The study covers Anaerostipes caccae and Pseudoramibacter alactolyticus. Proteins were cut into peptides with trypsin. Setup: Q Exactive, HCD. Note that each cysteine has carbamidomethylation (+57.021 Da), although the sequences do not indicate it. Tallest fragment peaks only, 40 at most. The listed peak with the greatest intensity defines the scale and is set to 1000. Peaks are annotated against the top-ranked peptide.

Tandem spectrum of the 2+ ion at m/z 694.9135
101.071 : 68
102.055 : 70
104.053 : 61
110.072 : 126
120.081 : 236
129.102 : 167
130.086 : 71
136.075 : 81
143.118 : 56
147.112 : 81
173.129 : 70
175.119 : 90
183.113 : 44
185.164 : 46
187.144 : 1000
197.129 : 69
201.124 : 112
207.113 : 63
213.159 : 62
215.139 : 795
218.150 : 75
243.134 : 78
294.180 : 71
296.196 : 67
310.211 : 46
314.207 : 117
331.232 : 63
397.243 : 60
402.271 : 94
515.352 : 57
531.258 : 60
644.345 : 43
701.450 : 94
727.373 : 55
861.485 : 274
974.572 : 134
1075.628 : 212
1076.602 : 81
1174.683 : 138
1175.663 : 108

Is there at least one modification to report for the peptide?
No, none to report.

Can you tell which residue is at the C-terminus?
K, that is, lysine.

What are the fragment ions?
147.11: y1 +K, 218.15: y2 +A, 331.23: y3 +L, 402.27: y4 +A, 515.35: y5 +L, 701.45: y7 +SV, 861.49: y8 +C, 974.57: y9 +I, 1174.68: y11 +VT, 215.14: b2 +TI, 314.21: b3 +V, 129.10: y1-H2O, 130.09: y1-NH3, 201.12: y2-NH3, 197.13: b2-H2O, 296.20: b3-H2O, 397.24: b4-H2O, 187.14: a2, 185.16: internal IV-CO, 213.16: internal IV

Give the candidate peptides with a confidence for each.
TIVTICSVLALAK [firm, 99%]

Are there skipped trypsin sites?
No, none.